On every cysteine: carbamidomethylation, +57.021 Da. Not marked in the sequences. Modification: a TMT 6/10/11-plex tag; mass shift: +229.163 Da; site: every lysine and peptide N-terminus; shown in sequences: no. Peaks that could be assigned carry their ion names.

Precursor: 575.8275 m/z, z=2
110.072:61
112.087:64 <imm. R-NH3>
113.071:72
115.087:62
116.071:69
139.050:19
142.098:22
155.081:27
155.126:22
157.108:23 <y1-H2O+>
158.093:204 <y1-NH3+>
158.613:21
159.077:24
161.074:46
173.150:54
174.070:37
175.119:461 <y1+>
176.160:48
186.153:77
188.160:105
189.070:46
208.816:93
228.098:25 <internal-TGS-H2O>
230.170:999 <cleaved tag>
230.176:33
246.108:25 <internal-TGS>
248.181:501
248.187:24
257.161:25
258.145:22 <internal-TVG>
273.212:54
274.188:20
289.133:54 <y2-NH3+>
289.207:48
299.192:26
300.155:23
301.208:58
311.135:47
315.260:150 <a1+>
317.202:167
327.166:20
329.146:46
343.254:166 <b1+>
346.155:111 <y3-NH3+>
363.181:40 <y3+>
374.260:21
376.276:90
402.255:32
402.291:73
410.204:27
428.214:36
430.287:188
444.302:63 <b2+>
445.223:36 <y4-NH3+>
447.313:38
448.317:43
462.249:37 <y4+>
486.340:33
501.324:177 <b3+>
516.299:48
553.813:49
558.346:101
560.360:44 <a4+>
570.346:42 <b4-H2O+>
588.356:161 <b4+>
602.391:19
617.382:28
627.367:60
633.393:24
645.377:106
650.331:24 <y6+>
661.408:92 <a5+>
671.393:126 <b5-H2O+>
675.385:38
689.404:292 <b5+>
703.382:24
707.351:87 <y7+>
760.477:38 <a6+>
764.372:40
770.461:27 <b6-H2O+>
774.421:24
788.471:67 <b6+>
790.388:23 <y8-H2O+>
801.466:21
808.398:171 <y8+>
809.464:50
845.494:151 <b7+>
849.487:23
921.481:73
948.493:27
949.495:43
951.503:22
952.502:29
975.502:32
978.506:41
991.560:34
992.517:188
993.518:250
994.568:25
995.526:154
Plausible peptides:
1) LTGSTVGMR	99%
Modifications: only the fixed ones
Calculated monoisotopic mass: 1149.6379 Da
Precursor mass error: +2.2 ppm
Share of listed intensity explained: 49%
Bond coverage: 8 of 8
Protein: Diphosphomevalonate decarboxylase (MVD, P53602)
Position in protein: 208-216
Order not fixed by the main ion series: none

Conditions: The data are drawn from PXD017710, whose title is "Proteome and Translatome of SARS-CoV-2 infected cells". Species sampled: Homo sapiens. Sample conditions: run type: fraction series; material: cells; fraction: 6. Protease: trypsin. The instrument was Q Exactive HF, and the fragmentation method was HCD.